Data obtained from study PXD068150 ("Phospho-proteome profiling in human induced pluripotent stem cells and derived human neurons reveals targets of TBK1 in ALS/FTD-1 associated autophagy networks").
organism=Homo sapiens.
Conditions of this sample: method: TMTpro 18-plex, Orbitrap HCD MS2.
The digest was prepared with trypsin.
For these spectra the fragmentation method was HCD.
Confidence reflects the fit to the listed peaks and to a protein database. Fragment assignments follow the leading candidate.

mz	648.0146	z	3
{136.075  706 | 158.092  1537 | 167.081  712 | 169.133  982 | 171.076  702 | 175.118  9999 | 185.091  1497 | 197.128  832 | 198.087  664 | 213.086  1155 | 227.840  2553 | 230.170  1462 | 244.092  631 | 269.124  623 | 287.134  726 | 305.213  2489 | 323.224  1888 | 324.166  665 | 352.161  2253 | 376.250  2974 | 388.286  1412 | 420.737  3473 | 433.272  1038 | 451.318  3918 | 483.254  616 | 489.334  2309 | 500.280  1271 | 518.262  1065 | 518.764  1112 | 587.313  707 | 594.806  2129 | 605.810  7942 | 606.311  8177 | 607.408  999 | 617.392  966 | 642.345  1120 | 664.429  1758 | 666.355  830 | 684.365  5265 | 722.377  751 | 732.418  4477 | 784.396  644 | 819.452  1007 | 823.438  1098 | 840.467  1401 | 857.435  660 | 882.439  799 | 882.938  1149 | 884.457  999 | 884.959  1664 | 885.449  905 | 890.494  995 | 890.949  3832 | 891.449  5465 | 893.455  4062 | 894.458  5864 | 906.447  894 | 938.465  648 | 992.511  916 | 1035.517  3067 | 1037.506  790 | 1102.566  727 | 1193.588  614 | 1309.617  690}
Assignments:
y1	175.12
y4	500.28
y5	587.31
y6	684.37
y7	840.47
y7^2	420.74
y11^2	605.81
b1	376.25
b2	489.33
b3	617.39
b4	732.42
b5	819.45
b6	890.49
b8	1102.57
b14^2	884.46
y1-NH3	158.09
y2-NH3	287.13
y4-NH3	483.25
y6-H2O	666.36
y7-NH3	823.44
y8-NH3	938.47
y9-NH3	1035.52
y9-NH3^2	518.26
y11-NH3	1193.59
int PS-H2O	167.08
int PV-CO	169.13
int PS	185.09
int PV	197.13
int PD	213.09
int QD	244.09
whole tag	305.21
y9-NH3^2 isotope	518.76
y11^2 isotope	606.31
b14^2 isotope	884.96
First choice: [TMTpro]-ALQDSAPDRPSPVER (prob. 99%)
Formula: C76[13C]7H137N23[15N]2O28; Calculated monoisotopic mass: 1941.0240 Da; Mass error: -1.1 ppm; Explained intensity: 59%; Bonds covered: 11 of 14; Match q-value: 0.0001; Protein: Histone-lysine N-methyltransferase EHMT1 (EHMT1, Q9H9B1); Protein positions: 994-1008; Taxon: Homo sapiens; Order not shown by the fragments: P7-D8, P12-E14